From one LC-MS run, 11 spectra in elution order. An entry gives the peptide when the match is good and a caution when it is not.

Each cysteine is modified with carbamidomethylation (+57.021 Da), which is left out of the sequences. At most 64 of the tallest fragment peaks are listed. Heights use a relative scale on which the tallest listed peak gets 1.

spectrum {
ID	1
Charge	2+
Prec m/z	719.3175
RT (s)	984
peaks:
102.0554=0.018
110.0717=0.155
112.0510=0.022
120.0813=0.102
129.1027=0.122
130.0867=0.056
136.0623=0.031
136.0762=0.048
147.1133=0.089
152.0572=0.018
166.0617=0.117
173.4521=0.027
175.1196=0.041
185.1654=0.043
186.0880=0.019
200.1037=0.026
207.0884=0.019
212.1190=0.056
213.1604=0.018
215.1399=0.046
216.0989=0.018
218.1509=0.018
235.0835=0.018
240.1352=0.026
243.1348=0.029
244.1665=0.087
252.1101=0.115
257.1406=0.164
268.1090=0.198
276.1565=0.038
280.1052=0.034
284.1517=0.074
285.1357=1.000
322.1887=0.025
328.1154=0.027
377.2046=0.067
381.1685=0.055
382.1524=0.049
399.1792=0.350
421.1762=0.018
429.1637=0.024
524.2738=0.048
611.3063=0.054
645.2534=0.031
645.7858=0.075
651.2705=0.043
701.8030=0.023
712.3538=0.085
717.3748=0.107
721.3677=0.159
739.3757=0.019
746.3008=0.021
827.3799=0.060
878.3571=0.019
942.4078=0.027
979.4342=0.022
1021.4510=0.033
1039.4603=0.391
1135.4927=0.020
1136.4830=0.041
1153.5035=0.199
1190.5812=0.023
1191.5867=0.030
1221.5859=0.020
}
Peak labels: y1 +K at 147.1133, y2 +E at 276.1565, y3 +T at 377.2046, y4 +F at 524.2738, y5 +S at 611.3063, y6 +T at 712.3538, y7 +D at 827.3799, y8 +D at 942.4078, y9 +P at 1039.4603, y10 +N at 1153.5035, y11²⁺ +H at 645.7858, b2 +FH at 285.1357, b3 +N at 399.1792, y1-H2O at 129.1027, y1-NH3 at 130.0867, y9-H2O at 1021.4510, y10-H2O at 1135.4927, y10-NH3 at 1136.4830, b3-H2O at 381.1685, b3-NH3 at 382.1524, a2 at 257.1406, internal-HN at 252.1101, internal-PDD at 328.1154, internal-PDDT at 429.1637, imm. E at 102.0554, imm. H at 110.0717, imm. F at 120.0813
Candidate peptides: {"FHNPDDTSFTEK": 0.99}

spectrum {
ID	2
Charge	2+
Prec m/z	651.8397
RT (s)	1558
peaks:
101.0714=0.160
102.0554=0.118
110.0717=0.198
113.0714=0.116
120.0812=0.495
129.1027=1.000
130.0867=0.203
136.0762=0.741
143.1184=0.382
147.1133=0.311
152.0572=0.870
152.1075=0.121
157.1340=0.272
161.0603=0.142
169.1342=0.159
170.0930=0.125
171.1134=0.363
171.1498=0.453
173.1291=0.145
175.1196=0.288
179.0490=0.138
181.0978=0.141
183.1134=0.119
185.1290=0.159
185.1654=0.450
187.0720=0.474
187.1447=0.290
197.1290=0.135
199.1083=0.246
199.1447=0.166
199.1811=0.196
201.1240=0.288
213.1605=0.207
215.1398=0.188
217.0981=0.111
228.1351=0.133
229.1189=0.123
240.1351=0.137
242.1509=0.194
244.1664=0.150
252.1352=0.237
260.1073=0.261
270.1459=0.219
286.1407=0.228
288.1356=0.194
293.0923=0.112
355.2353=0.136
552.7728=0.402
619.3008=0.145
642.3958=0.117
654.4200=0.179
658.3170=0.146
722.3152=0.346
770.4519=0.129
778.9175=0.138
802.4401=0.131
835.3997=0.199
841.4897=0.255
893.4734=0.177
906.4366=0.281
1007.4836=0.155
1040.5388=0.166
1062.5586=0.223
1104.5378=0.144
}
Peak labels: y1 +R at 175.1196, y6 at 722.3152, y7 +I at 835.3997, y8 +A at 906.4366, y9 +T at 1007.4836, y10 +P at 1104.5378, y10²⁺ at 552.7728, b2 +VV at 199.1447, y6-CH4SO at 658.3170, y10-CH4SO at 1040.5388, a2 at 171.1498, imm. E at 102.0554
Candidate peptides: {"VVPTAIAEM(ox)AER": 0.99}

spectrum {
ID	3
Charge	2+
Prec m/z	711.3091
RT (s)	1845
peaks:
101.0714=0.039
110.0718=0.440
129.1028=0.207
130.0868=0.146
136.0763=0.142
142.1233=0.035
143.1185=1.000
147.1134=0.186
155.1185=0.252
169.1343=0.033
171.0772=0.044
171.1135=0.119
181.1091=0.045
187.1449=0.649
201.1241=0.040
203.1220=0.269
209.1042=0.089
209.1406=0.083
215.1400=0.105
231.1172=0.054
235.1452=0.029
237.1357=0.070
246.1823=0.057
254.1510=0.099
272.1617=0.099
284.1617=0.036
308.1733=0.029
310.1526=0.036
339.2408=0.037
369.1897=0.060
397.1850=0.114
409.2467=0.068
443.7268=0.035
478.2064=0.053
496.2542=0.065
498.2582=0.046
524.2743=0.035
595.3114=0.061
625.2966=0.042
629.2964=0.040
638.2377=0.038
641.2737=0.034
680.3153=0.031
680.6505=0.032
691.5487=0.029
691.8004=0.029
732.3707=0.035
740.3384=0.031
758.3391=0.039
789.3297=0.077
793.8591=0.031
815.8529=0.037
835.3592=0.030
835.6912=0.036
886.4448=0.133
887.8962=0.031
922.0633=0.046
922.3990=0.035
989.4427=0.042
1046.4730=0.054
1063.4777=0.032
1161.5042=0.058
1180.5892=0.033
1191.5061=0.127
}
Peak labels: y1 +K at 147.1134, y4 +STY at 498.2582, y5 +M at 629.2964, y6 +C at 789.3297, y8 +SI at 989.4427, y10 +SD at 1191.5061, b2 +VM at 231.1172, y1-H2O at 129.1028, y1-NH3 at 130.0868, a2 at 203.1220, imm. Y at 136.0763
Candidate peptides: {"VMSDSICMSTYK": 0.99}

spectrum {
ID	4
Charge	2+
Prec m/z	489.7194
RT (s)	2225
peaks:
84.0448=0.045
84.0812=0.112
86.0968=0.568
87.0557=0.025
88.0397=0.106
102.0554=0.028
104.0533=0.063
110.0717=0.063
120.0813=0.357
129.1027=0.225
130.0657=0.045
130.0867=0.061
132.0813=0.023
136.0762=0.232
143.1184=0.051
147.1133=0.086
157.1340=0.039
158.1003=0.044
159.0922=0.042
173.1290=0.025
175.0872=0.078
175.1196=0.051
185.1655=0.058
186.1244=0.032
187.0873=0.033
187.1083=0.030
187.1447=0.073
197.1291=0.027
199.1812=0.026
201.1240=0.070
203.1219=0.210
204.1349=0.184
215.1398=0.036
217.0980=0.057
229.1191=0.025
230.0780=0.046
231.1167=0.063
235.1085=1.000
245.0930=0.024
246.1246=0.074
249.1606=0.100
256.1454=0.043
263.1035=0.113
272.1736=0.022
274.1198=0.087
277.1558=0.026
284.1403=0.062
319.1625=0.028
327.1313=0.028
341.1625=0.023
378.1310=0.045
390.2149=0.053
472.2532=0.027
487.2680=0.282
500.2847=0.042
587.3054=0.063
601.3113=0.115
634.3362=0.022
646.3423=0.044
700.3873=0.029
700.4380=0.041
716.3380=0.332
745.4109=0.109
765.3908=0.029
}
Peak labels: y1 +K at 147.1133, y2 +G at 204.1349, y3 +W at 390.2149, y4 +P at 487.2680, y5 +N at 601.3113, y6 +D at 716.3380, b2 +DF at 263.1035, b3 +D at 378.1310, y1-H2O at 129.1027, y1-NH3 at 130.0867, y2-H2O at 186.1244, y2-NH3 at 187.1083, b2-H2O at 245.0930, a1 at 88.0397, a2 at 235.1085, internal-DN at 230.0780, internal-PW-CO at 256.1454, internal-PW at 284.1403, internal-DNP at 327.1313, internal-PWG at 341.1625, imm. K-NH3 at 84.0812, imm. N at 87.0557, imm. F at 120.0813, imm. W at 159.0922
Candidate peptides: {"DFDNPWGK": 0.99}

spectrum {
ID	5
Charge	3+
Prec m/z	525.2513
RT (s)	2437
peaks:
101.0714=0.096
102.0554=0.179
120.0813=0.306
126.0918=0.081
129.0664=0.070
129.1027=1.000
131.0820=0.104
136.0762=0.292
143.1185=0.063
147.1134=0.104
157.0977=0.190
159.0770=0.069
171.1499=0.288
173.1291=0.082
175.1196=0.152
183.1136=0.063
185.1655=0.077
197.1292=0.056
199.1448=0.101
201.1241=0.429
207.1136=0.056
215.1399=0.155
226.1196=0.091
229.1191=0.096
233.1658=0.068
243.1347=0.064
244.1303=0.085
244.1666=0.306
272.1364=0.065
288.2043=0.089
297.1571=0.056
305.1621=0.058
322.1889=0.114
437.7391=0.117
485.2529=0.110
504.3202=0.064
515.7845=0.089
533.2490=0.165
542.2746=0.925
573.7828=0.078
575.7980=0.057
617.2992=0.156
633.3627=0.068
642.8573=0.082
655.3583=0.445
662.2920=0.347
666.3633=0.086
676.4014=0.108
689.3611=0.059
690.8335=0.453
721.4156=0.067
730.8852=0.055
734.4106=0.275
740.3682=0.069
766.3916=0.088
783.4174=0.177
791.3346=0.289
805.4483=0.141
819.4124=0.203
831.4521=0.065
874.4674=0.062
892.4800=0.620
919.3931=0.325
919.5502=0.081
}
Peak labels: y1 +R at 175.1196, y2 +F at 322.1889, y3 +Y at 485.2529, y4 +G at 542.2746, y5 +L at 655.3583, y6 +Q at 783.4174, b2 +DR at 272.1364, b4 +FN at 533.2490, b5 +E at 662.2920, b6 +E at 791.3346, b7 +Q at 919.3931, y2-NH3 at 305.1621, y6-NH3 at 766.3916, imm. Q at 101.0714, imm. E at 102.0554, imm. F at 120.0813, imm. Y at 136.0762
Candidate peptides: {"DRFNEEQLGYFR": 0.99}

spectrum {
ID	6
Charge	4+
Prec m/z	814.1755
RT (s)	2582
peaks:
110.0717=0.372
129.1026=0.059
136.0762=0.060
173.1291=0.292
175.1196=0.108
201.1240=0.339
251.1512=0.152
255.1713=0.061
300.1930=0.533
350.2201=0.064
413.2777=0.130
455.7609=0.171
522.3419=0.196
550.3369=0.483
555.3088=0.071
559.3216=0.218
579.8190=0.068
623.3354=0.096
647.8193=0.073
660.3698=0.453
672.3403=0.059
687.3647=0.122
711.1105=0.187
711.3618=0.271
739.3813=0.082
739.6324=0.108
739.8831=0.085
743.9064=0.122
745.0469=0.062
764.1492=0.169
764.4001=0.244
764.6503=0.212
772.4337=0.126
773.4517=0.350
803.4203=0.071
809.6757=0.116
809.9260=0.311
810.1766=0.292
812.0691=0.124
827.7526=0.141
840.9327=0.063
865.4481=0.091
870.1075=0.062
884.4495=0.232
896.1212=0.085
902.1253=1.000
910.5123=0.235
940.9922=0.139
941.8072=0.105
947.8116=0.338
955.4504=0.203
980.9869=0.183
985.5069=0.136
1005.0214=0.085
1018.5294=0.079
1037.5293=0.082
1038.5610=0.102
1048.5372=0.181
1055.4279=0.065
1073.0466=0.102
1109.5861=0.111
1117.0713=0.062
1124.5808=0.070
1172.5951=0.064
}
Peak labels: y1 +R at 175.1196, y5 at 559.3216, y6 +T at 660.3698, y7 +I at 773.4517, y8 +H at 910.5123, y8²⁺ at 455.7609, y10²⁺ +AQ at 555.3088, y15²⁺ at 840.9327, y16²⁺ +S at 884.4495, y17²⁺ +L at 940.9922, y18²⁺ +Q at 1005.0214, y19²⁺ +S at 1048.5372, y20²⁺ +H at 1117.0713, y20³⁺ at 745.0469, y25³⁺ at 902.1253, y26³⁺ +H at 947.8116, y27³⁺ +I at 985.5069, y28³⁺ +V at 1018.5294, y28⁴⁺ at 764.1492, b2 +SL at 201.1240, b3 +V at 300.1930, b4 +I at 413.2777, b5 +H at 550.3369, b11²⁺ at 579.8190, b12²⁺ +S at 623.3354, b13²⁺ +Q at 687.3647, b14²⁺ +L at 743.9064, b18²⁺ at 980.9869, b19²⁺ +L at 1037.5293, b20²⁺ +A at 1073.0466, b21³⁺ +A at 739.3813, b22²⁺ +Q at 1172.5951, b23³⁺ +H at 827.7526, b24³⁺ +I at 865.4481, a2 at 173.1291, a5 at 522.3419, p-H2O⁴⁺ at 809.6757, p-NH3⁴⁺ at 809.9260, internal-IH at 251.1512, internal-VIH at 350.2201, imm. H at 110.0717, y28⁴⁺ isotope at 764.4001, y28⁴⁺ 2nd isotope at 764.6503, p-NH3⁴⁺ isotope at 810.1766
Candidate peptides: {"SLVIHPATTTHSQLSEEELAAQHITPSTVR": 0.99}

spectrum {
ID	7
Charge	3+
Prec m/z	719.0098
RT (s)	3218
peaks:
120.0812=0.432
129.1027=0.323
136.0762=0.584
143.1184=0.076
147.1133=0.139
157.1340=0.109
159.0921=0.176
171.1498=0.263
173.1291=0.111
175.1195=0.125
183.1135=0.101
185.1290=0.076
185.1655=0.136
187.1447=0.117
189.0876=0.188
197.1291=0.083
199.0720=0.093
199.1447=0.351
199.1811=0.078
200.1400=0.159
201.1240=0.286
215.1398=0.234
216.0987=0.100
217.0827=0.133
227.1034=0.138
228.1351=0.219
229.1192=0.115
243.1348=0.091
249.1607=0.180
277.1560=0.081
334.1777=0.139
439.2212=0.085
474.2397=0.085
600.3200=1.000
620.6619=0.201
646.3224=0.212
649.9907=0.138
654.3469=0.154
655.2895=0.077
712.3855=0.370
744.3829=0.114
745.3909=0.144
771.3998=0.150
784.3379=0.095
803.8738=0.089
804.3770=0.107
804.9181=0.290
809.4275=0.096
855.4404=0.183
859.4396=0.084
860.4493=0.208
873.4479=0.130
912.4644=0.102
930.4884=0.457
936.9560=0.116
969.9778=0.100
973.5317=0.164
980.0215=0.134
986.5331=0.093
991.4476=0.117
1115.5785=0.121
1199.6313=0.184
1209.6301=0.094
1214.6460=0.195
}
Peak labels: y14²⁺ at 804.9181, y15²⁺ +T at 855.4404, y16²⁺ +N at 912.4644, y17²⁺ +D at 969.9778, b2 +DT at 217.0827, b2-H2O at 199.0720, a2 at 189.0876, imm. Y at 136.0762
Candidate peptides: {"DTDNTGISSELEQYAIKRD": 0.60}

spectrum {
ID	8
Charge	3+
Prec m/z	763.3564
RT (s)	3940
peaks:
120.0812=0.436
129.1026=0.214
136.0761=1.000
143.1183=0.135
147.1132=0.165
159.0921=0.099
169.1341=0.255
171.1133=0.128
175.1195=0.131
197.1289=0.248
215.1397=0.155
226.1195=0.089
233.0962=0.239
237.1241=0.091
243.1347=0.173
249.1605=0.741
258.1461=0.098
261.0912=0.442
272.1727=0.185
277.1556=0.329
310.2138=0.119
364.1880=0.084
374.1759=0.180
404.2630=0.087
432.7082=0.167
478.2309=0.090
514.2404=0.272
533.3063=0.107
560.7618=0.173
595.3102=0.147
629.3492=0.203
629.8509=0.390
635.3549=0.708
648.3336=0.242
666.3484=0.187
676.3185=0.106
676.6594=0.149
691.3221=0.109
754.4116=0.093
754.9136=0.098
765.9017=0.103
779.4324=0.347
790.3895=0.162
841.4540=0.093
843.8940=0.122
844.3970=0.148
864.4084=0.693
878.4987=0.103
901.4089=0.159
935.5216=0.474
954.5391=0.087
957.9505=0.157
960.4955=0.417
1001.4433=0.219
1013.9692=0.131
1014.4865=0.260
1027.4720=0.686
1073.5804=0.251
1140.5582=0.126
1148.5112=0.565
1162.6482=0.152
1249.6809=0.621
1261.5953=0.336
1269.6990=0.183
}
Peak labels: y1 +K at 147.1132, y3 +TR at 404.2630, y4 +E at 533.3063, y5 +D at 648.3336, y7 +TD at 864.4084, y7²⁺ at 432.7082, y8 +Y at 1027.4720, y8²⁺ at 514.2404, y9 +I at 1140.5582, y13²⁺ at 843.8940, y14²⁺ +D at 901.4089, y15²⁺ +L at 957.9505, y16²⁺ +L at 1014.4865, y16³⁺ at 676.6594, b2 +ME at 261.0912, b3 +L at 374.1759, b8 at 1001.4433, b9 +F at 1148.5112, b10 +I at 1261.5953, y1-H2O at 129.1026, a2 at 233.0962, internal-EL-CO at 215.1397, internal-EL at 243.1347, imm. F at 120.0812, imm. Y at 136.0761, y13²⁺ isotope at 844.3970
Candidate peptides: {"MELLDHDFFIYTDDETRK": 0.99}
Further peaks fit a co-eluting peptide: IYSGGLGVLAGDYIK (2+, m/z 763.42): b2 at 277.1556, b3 at 364.1880, b5 at 478.2309, y5 at 595.3102, y6 at 666.3484, y7 at 779.4324, y8 at 878.4987, y9 at 935.5216, y12 at 1162.6482, y13 at 1249.6809

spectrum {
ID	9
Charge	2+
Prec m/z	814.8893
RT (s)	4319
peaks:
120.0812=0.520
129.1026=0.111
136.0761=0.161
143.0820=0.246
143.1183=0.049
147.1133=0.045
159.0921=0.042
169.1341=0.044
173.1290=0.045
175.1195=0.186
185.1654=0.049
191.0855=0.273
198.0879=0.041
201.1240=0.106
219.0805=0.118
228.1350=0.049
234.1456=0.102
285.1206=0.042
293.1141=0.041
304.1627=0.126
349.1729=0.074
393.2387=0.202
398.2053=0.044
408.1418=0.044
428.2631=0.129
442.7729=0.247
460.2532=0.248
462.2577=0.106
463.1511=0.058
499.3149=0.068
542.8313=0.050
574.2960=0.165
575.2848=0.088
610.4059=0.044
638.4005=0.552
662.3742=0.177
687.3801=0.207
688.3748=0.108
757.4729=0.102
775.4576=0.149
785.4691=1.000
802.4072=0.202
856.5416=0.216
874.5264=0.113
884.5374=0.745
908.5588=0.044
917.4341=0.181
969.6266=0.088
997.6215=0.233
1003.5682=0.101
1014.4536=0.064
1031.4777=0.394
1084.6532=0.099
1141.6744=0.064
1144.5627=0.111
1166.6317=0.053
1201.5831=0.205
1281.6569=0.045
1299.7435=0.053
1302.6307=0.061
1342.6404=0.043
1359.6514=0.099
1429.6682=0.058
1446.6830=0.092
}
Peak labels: y1 +K at 147.1133, y2 +S at 234.1456, y3 +D at 349.1729, y4 +L at 462.2577, y6 +SI at 662.3742, y7 +I at 775.4576, y8 +V at 874.5264, y9 +E at 1003.5682, y10 +Y at 1166.6317, y11 +D at 1281.6569, b2 +SM at 219.0805, b4 +ED at 463.1511, y1-H2O at 129.1026, a2 at 191.0855, imm. Y at 136.0761
Candidate peptides: {"SMEDYEVISILDSK": 0.99}
Further peaks fit a co-eluting peptide: RVTAPLFVLSGTGLNDDLNGVER (3+, m/z 815.10): y1 at 175.1195, y2 at 304.1627, b4 at 428.2631, y4 at 460.2532, y5 at 574.2960, b6 at 638.4005, y6 at 687.3801, b7 at 785.4691, y7 at 802.4072, b8 at 884.5374, y8 at 917.4341, b9 at 997.6215, y9 at 1031.4777, b10 at 1084.6532, b11 at 1141.6744, y10 at 1144.5627, y11 at 1201.5831, b13 at 1299.7435, y12 at 1302.6307, y13 at 1359.6514, y14 at 1446.6830

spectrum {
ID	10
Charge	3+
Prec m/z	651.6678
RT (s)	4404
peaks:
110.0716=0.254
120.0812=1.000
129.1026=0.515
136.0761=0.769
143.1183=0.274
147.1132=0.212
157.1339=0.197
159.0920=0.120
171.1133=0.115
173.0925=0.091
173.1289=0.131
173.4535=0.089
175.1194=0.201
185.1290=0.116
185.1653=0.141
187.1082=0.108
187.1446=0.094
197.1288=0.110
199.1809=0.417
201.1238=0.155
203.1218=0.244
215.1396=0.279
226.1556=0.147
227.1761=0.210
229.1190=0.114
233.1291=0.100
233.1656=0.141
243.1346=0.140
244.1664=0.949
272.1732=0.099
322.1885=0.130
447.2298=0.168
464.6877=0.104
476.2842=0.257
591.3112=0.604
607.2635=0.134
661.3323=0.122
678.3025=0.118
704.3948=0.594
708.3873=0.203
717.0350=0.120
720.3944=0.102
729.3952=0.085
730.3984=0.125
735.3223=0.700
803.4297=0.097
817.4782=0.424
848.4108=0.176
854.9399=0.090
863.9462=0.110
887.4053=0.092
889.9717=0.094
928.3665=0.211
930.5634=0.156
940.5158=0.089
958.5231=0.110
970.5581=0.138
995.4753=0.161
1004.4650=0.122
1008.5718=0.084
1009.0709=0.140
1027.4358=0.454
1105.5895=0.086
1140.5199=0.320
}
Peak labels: y1 +R at 175.1194, y4 +TNG at 447.2298, y5 +C at 607.2635, y6 +A at 678.3025, y7 +G at 735.3223, y8 +L at 848.4108, y9 +F at 995.4753, b2 +LI at 227.1761, b9 at 958.5231, b10 +F at 1105.5895, b9-H2O at 940.5158, a2 at 199.1809, imm. F at 120.0812, imm. Y at 136.0761
Candidate peptides: {"LIGTPVDYVFLGACTNGR": 0.90}

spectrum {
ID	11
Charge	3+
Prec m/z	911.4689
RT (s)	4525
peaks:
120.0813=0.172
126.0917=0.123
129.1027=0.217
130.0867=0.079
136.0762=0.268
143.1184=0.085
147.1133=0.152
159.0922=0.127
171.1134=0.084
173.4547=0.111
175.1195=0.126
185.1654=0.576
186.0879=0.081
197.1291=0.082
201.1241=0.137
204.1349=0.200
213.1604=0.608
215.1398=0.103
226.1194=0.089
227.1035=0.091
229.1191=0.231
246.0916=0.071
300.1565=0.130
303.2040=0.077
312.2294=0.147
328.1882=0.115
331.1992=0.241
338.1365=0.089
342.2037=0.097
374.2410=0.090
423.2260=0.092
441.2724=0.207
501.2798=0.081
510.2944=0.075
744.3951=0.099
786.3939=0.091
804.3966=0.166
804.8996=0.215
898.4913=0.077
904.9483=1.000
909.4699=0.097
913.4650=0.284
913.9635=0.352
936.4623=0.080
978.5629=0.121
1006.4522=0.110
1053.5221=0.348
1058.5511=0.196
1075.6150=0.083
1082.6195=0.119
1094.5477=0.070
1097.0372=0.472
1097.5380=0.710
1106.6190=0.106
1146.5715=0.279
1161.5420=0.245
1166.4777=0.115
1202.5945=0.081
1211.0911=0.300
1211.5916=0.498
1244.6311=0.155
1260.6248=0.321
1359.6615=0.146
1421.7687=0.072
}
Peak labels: y1 +K at 147.1133, y3 +PS at 331.1992, y18²⁺ at 1053.5221, y19²⁺ +S at 1097.0372, y20²⁺ +V at 1146.5715, y21²⁺ +E at 1211.0911, y22²⁺ +V at 1260.6248, b2 +VL at 213.1604, b3 +V at 312.2294, b4 +E at 441.2724, y1-H2O at 129.1027, y1-NH3 at 130.0867, a2 at 185.1654, internal-VEV at 328.1882, internal-LVE at 342.2037, imm. F at 120.0813, imm. Y at 136.0762, imm. W at 159.0922, y19²⁺ isotope at 1097.5380, y21²⁺ isotope at 1211.5916
Candidate peptides: {"VLVEVSPDFYRPTDVVNLWGDPSK": 0.90}

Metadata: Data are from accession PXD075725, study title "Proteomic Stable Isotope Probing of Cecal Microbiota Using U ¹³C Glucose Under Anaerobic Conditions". The sample: organism: mouse cecal microbiota; treatment: 100% U-13C glucose labelling; medium: deoxygenated M9 medium with 0.3 g/L sodium thioglycolate; setting: anaerobic incubation. Enzyme: trypsin. Data were collected with HCD fragmentation on Orbitrap Fusion Lumos.